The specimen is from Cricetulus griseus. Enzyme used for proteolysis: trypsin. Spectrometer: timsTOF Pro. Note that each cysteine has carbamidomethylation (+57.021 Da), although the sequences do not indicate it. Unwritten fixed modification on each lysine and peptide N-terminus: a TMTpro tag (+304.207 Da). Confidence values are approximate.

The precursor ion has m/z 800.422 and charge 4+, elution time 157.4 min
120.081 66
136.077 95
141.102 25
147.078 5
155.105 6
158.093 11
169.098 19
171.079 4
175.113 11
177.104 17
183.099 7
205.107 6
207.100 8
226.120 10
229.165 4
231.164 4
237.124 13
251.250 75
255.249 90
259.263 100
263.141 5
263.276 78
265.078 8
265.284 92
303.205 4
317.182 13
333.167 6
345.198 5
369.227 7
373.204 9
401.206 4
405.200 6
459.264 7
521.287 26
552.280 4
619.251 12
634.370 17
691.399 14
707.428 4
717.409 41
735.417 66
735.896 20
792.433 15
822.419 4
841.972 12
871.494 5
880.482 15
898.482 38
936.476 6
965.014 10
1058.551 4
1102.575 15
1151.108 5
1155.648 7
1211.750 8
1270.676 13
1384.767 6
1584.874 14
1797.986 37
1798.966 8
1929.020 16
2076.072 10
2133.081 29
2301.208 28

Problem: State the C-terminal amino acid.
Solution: R = arginine.

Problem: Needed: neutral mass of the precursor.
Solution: 3197.659 Da [(m/z − 1.00728) × 4].

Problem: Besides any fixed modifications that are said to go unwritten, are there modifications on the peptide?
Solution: Nope.

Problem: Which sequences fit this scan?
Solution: TDITYPAGFMDVISIDKTGENFR
Confidence in the match: 99%

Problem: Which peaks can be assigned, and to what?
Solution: 136.077 [immonium Y], 120.081 [immonium F], 735.417 [b4], 717.409 [b4-H2O], 898.482 [b5], 1797.986 [y13], 2133.081 [y16], 2301.208 [y18], 521.287 [b2], 141.102 [PA-CO internal], 735.896 [y10 2+], 169.098 [PA internal], 634.370 [b3], 1929.020 [b15], 792.433 [y11 2+], 880.482 [b5-H2O], 1102.575 [y17 2+], 1270.676 [b9], 619.251 [PAGFMD internal], 841.972 [y12 2+], 158.093 [y1-NH3], 965.014 [y14 2+], 2076.072 [y15], 226.120 [PAG internal], 1155.648 [y7], 1151.108 [y18 2+], 707.428 [a4], 1058.551 [y16-NH3 2+]

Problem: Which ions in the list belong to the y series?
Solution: y7, y10, y11, y12, y13, y14, y15, y16, y17 and y18.

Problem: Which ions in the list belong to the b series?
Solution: b2, b3, b4, b5, b9 and b15.

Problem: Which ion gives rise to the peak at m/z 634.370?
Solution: Peak m/z 634.370 -> b3: the first 3 residues (TDI), charge 1+.

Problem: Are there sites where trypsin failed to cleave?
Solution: The count is 1, after K17.